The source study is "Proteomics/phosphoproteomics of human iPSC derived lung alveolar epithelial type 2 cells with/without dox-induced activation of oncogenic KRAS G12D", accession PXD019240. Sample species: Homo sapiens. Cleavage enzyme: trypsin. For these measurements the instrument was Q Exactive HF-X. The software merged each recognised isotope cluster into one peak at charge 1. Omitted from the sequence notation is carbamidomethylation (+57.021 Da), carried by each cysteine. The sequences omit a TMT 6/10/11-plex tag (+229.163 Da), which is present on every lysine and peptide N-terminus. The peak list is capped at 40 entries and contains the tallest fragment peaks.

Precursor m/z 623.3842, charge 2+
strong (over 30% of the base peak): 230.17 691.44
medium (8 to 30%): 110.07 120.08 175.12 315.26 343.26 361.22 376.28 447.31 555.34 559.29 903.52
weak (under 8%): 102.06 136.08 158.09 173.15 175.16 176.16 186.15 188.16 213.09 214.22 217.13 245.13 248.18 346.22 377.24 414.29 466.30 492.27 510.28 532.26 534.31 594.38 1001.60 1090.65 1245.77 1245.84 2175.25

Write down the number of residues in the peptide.
The peptide is 7 residues long.

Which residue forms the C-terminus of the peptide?
Lysine, symbol K.

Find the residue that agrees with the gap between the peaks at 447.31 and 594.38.
Between the peaks lies a gap of 147.07, matching phenylalanine (F), for which the residue mass is 147.07.

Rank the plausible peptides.
LPDPFAK - fairly high

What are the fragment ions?
Imm-F = 120.08, int. PD = 213.09, int. PF-CO = 217.13, cleaved tag = 230.17, int. PF = 245.13, a1+ = 315.26, b1+ = 343.26, y4++ = 346.22, y1+ = 376.28, y2+ = 447.31, b3+ = 555.34, y3+ = 594.38, y4+ = 691.44, y6+ = 903.52, p+ = 1245.77